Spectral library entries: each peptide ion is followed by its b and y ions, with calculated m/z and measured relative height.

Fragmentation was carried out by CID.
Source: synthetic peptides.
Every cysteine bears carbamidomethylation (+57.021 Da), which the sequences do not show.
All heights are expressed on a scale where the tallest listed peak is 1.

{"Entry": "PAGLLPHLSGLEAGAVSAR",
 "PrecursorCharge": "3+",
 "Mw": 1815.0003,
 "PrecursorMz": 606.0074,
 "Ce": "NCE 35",
 "masses": [226.119,246.156,316.180,333.188,339.203,343.703,380.701,400.245,432.257,437.243,443.761,452.287,465.754,472.272,503.294,509.270,528.814,549.340,560.315,565.812,593.335,628.854,631.352,634.341,657.364,682.868,686.398,692.883,739.410,742.417,760.395,785.933,795.952,799.482,824.462,859.981,873.479,886.515,930.500,943.536,1017.532,1056.620,1130.616,1185.663],
 "heights": [0.08,0.05,0.02,0.21,0.15,0.31,0.03,0.19,0.29,0.02,0.12,0.30,0.01,0.20,0.19,0.02,0.29,0.02,0.83,0.06,0.76,0.37,0.57,0.06,0.23,0.72,0.15,0.24,0.34,0.15,0.35,0.13,0.09,0.04,1.00,0.50,0.06,0.03,0.15,0.06,0.26,0.05,0.06,0.02],
 "ion": ["b3","y2","y7++","y3","b4","b7++","y8++","b8++","y4","y9++","b9++","b5","y10++","b10++","y5","y11++","b11++","b6","y6","y12++","b12++","b13++","y7","y13++","b14++","y14++","b7","b15++","y15++","b16++","y8","b17++","y16++","b8","y17++","y18++","y9","b9","y10","b10","y11","b11","y12","b12"]}

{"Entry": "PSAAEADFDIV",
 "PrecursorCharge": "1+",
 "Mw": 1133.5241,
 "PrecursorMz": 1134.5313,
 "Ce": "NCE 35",
 "masses": [456.209,527.246,608.293,642.273,789.341,904.368,1017.452],
 "heights": [0.05,0.15,0.02,0.21,0.14,0.59,1.00],
 "ion": ["b5","b6","y5","b7","b8","b9","b10"]}

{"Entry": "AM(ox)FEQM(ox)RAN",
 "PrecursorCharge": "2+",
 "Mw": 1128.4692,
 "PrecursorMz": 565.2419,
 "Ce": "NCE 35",
 "masses": [204.098,219.080,360.199,366.148,456.206,463.697,495.191,499.215,507.234,529.723,623.249,635.293,764.336,770.285,911.404,926.386,997.423],
 "heights": [0.03,0.30,0.16,0.13,0.16,0.20,0.25,1.00,0.72,0.95,0.07,0.34,0.28,0.11,0.77,0.11,0.11],
 "ion": ["y2","b2","y3","b3","y7++","b7++","b4","b8++","y4","y8++","b5","y5","y6","b6","y7","b7","b8"]}

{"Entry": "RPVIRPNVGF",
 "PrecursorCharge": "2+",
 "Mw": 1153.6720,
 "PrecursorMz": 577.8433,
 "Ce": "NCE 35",
 "masses": [166.086,223.108,254.161,311.711,322.176,360.237,401.732,417.259,436.219,451.266,466.314,495.304,499.793,533.272,622.415,719.468,833.510,901.525,989.600,998.578],
 "heights": [0.06,0.08,0.08,0.36,0.08,0.08,0.06,0.86,0.06,0.06,0.42,0.86,0.06,1.00,0.47,0.03,0.11,0.03,0.08,0.06],
 "ion": ["y1","y2","b2","b5++","y3","b6++","y7++","b7++","y4","y8++","b4","b9++","y9++","y5","b5","b6","b7","y8","b9","y9"]}

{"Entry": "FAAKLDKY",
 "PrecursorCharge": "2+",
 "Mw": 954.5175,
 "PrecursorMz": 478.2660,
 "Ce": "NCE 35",
 "masses": [182.081,219.113,290.150,310.176,333.695,369.213,387.729,404.732,418.245,425.203,531.329,538.287,646.356,666.382,737.419,774.451,808.456],
 "heights": [0.36,0.67,0.12,0.30,0.04,0.47,0.46,0.47,0.13,0.14,0.15,0.43,0.61,0.29,1.00,0.59,0.17],
 "ion": ["y1","b2","b3","y2","y5++","y6++","b7++","y7++","b4","y3","b5","y4","b6","y5","y6","b7","y7"]}

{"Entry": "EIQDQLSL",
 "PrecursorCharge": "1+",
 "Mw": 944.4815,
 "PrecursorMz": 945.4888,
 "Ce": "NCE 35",
 "masses": [371.193,460.277,486.219,575.304,614.278,703.362,727.362,814.394,816.446],
 "heights": [0.04,0.02,0.07,0.03,0.20,0.14,1.00,0.60,0.02],
 "ion": ["b3","y4","b4","y5","b5","y6","b6","b7","y7"]}

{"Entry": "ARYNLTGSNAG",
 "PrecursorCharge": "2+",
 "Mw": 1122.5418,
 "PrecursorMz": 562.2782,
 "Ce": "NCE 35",
 "masses": [228.146,261.119,348.151,388.706,391.209,405.173,432.222,489.244,506.221,524.762,618.336,619.305,719.383,776.405,863.437,896.411,977.480],
 "heights": [0.02,0.05,0.02,0.03,0.01,0.05,0.09,0.21,0.90,1.00,0.14,0.07,0.13,0.02,0.08,0.02,0.05],
 "ion": ["b2","y3","y4","b7++","b3","y5","b8++","b9++","y6","b10++","b5","y7","b6","b7","b8","y9","b9"]}

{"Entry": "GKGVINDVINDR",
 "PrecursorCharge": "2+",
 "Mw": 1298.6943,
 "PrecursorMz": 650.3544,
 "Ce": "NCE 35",
 "masses": [186.124,243.145,285.174,290.146,342.214,392.222,404.189,455.298,479.751,517.273,563.299,569.341,616.341,621.844,684.367,731.368,783.436,845.411,896.520,958.495,1010.563,1057.564,1114.585,1125.590],
 "heights": [0.03,0.02,0.03,0.03,0.13,0.02,0.19,0.18,0.02,0.31,0.02,0.05,0.43,0.08,0.19,0.27,0.09,0.85,0.11,1.00,0.02,0.12,0.65,0.17],
 "ion": ["b2","b3","b6++","y2","b4","b8++","y3","b5","y8++","y4","b11++","b6","y5","y11++","b7","y6","b8","y7","b9","y8","b10","y9","y10","b11"]}

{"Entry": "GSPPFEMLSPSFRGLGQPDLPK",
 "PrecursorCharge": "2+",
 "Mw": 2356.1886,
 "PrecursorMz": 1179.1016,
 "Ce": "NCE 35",
 "masses": [357.250,472.277,569.329,615.277,697.388,706.388,717.348,745.858,746.318,749.904,754.409,802.401,806.446,830.911,859.402,867.493,871.967,894.941,924.515,936.488,943.467,946.434,1000.980,1043.487,1057.522,1058.548,1080.616,1106.049,1107.075,1130.519,1150.591,1227.684,1277.587,1314.716,1411.769,1433.688,1490.710,1498.801,1603.794,1611.885,1660.815,1742.926,1788.874,1871.968],
 "heights": [0.03,0.01,0.15,0.02,0.03,0.02,0.01,0.01,0.02,0.02,0.06,0.04,0.02,0.01,0.07,0.02,0.04,0.05,0.06,0.03,0.03,0.11,0.03,0.09,0.16,0.04,0.10,0.06,1.00,0.03,0.18,0.04,0.03,0.06,0.51,0.07,0.01,0.33,0.12,0.12,0.03,0.10,0.43,0.01],
 "ion": ["y3","y4","y5","b6","y6","y13++","b13++","b14++","b7","y14++","y7","b15++","y15++","b16++","b8","y8","y16++","b17++","y9","y17++","b18++","b9","b19++","b10","b20++","y19++","y10","b21++","y20++","b11","y21++","y11","b12","y12","y13","b13","b14","y14","b15","y15","b16","y16","b17","y17"]}